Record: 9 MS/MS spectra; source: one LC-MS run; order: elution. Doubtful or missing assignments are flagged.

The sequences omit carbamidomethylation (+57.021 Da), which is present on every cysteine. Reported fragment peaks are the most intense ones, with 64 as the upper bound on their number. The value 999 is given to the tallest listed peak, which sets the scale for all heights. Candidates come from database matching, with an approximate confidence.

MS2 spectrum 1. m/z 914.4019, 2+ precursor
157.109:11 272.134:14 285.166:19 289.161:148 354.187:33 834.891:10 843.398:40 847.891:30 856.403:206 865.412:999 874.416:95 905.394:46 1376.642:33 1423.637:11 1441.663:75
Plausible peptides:
1. RQS(ph)SGSATNVASTPDNR (confidence 0.55)
Fragment matches:
289.161: y2+
1376.642: y14+
285.166: b2+
157.109: y1-H2O+
272.134: y2-NH3+
354.187: b3-H3PO4+
1441.663: b15-H3PO4+
865.412: parent-H3PO4++
905.394: parent-H2O++

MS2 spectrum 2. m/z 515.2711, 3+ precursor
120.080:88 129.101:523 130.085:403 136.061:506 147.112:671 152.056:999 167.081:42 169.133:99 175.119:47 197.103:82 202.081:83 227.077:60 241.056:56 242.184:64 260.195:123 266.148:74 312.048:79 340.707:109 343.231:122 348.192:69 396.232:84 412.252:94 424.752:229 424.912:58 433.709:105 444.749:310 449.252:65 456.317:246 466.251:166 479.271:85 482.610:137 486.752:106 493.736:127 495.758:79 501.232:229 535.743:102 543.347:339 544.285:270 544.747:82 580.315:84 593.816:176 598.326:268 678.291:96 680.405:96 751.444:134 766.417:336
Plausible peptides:
1. GRLS(ph)TTPAHSPVLK (confidence 0.50)
2. GRLSTT(ph)PAHSPVLK (confidence 0.25)
3. GRLST(ph)TPAHSPVLK (confidence 0.20)
The peaks do not settle the modification site.
From protein: Angiomotin-like protein 1 (AMOTL1, Q8IY63)
Fragment matches under the best match:
147.112: y1+
260.195: y2+
456.317: y4+
543.347: y5+
680.405: y6+
340.707: y6++
751.444: y7+
424.752: y8++
501.232: b9++
544.747: b10++
129.101: y1-H2O+
130.085: y1-NH3+
242.184: y2-H2O+
197.103: b2-NH3+
396.232: b4-H3PO4+
598.326: b6-H3PO4+
678.291: b6-H2O+
348.192: b7-H3PO4++
766.417: b8-H3PO4+
495.758: b10-H3PO4++
535.743: b10-H2O++
544.285: b11-H3PO4++
593.816: b12-H3PO4++
482.610: parent-H3PO4+++

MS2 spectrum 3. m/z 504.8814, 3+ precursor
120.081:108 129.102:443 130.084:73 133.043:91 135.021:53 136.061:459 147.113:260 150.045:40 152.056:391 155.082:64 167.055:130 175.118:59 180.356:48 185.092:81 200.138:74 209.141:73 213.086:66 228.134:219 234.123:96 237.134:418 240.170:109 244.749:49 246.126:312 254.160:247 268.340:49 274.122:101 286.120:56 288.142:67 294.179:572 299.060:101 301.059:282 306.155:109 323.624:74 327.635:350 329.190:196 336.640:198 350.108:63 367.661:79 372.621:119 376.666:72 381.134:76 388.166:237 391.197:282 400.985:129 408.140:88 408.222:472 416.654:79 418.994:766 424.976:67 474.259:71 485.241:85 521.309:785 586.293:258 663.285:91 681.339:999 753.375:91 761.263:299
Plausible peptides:
1. VHS(ph)ENNACINFK (confidence 0.99)
Modifications: phosphorylation on S3
Molecular formula: C60H94N19O23PS
Precursor error: -0.3 ppm
From protein: Cyclin-dependent kinase 14 (CDK14, O94921)
Fragment matches:
147.113: y1+
294.179: y2+
408.222: y3+
521.309: y4+
681.339: y5+
237.134: b2+
761.263: b6+
381.134: b6++
416.654: b7++
129.102: y1-H2O+
391.197: y3-NH3+
306.155: b3-H3PO4+
663.285: b6-H3PO4+
372.621: b6-NH3++
367.661: b7-H3PO4++
408.140: b7-NH3++
209.141: a2+
200.138: int. IN-CO
228.134: int. IN
246.126: int. CI-CO
274.122: int. CI
388.166: int. CIN
120.081: imm(F)
133.043: imm(C(cam))

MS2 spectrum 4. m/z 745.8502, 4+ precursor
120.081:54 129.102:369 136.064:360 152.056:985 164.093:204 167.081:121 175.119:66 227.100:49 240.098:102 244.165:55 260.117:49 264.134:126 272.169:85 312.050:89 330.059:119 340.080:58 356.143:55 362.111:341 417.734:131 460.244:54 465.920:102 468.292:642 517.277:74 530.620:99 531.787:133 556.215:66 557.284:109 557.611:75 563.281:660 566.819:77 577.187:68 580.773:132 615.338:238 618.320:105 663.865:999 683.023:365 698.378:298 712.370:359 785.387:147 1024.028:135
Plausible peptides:
1. AFKPEETSSNSDPPS(ph)PPVLNNSHPVPR (confidence 0.80)
Fragment matches:
175.119: y1+
272.169: y2+
468.292: y4+
517.277: y9++
566.819: y10++
615.338: y11++
663.865: y12++
563.281: y15+++
698.378: y13-H3PO4++
785.387: b7-H2O+
356.143: int. PEE
362.111: int. PPS(ph)
556.215: int. PPS(ph)PP
120.081: imm(F)

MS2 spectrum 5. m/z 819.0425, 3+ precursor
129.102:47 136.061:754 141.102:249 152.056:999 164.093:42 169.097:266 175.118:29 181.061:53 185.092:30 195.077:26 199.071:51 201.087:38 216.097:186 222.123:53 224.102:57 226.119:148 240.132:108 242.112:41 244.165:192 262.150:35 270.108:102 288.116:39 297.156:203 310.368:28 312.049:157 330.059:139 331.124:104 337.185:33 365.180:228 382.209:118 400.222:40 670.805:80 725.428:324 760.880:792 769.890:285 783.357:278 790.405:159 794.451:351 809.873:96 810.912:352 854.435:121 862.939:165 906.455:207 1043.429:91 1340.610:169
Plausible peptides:
1. SQDATFSPGSEQAEKS(ph)PGPIVSR (confidence 0.90)
Modifications: phosphorylation on S16
Molecular formula: C100H160N29O41P
Precursor error: -0.3 ppm
From protein: Zinc finger C3HC-type protein 1 (ZC3HC1, Q86WB0)
Fragment matches:
175.118: y1+
262.150: y2+
725.428: y7+
216.097: b2+
331.124: b3+
794.451: y8-H3PO4+
810.912: y16-H3PO4++
854.435: y17-H3PO4++
199.071: b2-NH3+

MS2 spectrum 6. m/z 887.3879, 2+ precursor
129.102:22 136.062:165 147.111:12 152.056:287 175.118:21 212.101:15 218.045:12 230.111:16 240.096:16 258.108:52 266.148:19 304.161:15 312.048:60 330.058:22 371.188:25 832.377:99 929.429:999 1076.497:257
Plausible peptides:
1. TSS(ph)LTQFPPSQSEER (confidence 0.45)
2. TS(ph)SLTQFPPSQSEER (confidence 0.30)
3. T(ph)SSLTQFPPSQSEER (confidence 0.15)
4. TSSLT(ph)QFPPSQSEER (confidence 0.10)
The peaks do not settle the modification site.
From protein: Ran-binding protein 3 (RANBP3, Q9H6Z4)
Fragment matches under the best match:
175.118: y1+
304.161: y2+
832.377: y7+
929.429: y8+
1076.497: y9+
258.108: b3-H3PO4+
371.188: b4-H3PO4+
212.101: int. TQ-H2O
230.111: int. TQ

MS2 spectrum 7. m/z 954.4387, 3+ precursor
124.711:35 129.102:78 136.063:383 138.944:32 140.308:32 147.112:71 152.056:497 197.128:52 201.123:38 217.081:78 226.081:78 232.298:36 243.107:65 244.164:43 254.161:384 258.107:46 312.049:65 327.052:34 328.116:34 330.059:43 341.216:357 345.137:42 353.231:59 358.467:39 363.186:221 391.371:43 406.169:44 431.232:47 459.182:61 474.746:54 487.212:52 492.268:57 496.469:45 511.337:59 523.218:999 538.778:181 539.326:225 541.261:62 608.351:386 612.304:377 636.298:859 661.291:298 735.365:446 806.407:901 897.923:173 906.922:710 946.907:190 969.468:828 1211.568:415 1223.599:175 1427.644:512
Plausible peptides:
1. RPVSVS(ph)PSSSQEISENQYAVICSEK (confidence 0.85)
2. RPVSVSPSSS(ph)QEISENQYAVICSEK (confidence 0.05)
The peaks do not settle the modification site.
Modifications: phosphorylation on S6
Molecular formula: C116H190N33O47PS
Precursor error: -0.3 ppm
From protein: Syntaxin-binding protein 5 (STXBP5, Q5T5C0)
Fragment matches under the best match:
147.112: y1+
363.186: y3+
523.218: y4+
636.298: y5+
735.365: y6+
806.407: y7+
969.468: y8+
1211.568: y10+
1427.644: y12+
254.161: b2+
353.231: b3+
539.326: b5+
661.291: b12++
946.907: b17++
129.102: y1-H2O+
608.351: b6-H3PO4+
1223.599: b12-H3PO4+
612.304: b12-H3PO4++
897.923: b17-H3PO4++
511.337: a5+
197.128: int. PV
201.123: int. IS
217.081: int. SE
243.107: int. NQ
258.107: int. QE
345.137: int. SQE
406.169: int. NQY
459.182: int. SENQ
487.212: int. PSSSQ

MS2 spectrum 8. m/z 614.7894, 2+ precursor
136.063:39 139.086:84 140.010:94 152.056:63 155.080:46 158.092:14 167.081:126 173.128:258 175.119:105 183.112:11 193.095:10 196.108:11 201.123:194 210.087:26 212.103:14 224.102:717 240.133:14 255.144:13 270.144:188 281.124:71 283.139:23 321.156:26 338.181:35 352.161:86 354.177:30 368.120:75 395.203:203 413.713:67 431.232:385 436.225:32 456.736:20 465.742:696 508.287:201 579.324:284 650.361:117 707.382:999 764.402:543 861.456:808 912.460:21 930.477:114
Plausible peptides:
1. SLS(ph)PGGAALGYR (confidence 0.99)
Modifications: phosphorylation on S3
Molecular formula: C50H82N15O19P
Precursor error: -0.5 ppm
From protein: RNA-binding protein 15 (RBM15, Q96T37)
Fragment matches:
175.119: y1+
338.181: y2+
395.203: y3+
508.287: y4+
579.324: y5+
650.361: y6+
707.382: y7+
764.402: y8+
861.456: y9+
431.232: y9++
201.123: b2+
368.120: b3+
158.092: y1-NH3+
321.156: y2-NH3+
930.477: y10-H3PO4+
465.742: y10-H3PO4++
183.112: b2-H2O+
270.144: b3-H3PO4+
173.128: a2+
155.080: int. PG
212.103: int. PGG
283.139: int. PGGA
354.177: int. PGGAA

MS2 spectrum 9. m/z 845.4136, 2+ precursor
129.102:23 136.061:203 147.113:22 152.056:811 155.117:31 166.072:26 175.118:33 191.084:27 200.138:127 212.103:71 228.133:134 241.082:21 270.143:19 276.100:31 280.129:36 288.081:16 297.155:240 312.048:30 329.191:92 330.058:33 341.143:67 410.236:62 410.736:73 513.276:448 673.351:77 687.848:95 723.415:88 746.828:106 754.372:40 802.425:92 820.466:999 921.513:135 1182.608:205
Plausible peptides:
1. NLS(ph)LSSSTPPLPSPGR (confidence 0.98)
Modifications: phosphorylation on S3
Molecular formula: C69H117N20O27P
Precursor error: -0.5 ppm
From protein: WAS/WASL-interacting protein family member 1 (WIPF1, O43516)
Fragment matches:
175.118: y1+
329.191: y3+
513.276: y5+
723.415: y7+
820.466: y8+
410.736: y8++
921.513: y9+
1182.608: y12+
228.133: b2+
297.155: b3-H3PO4+
410.236: b4-H3PO4+
200.138: a2+

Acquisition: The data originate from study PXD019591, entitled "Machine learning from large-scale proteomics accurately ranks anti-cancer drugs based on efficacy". In terms of species, the sample is from Homo sapiens. Sample conditions: material: cancer cell line. Enzymatic digestion was performed using trypsin. The data come from Q Exactive Plus.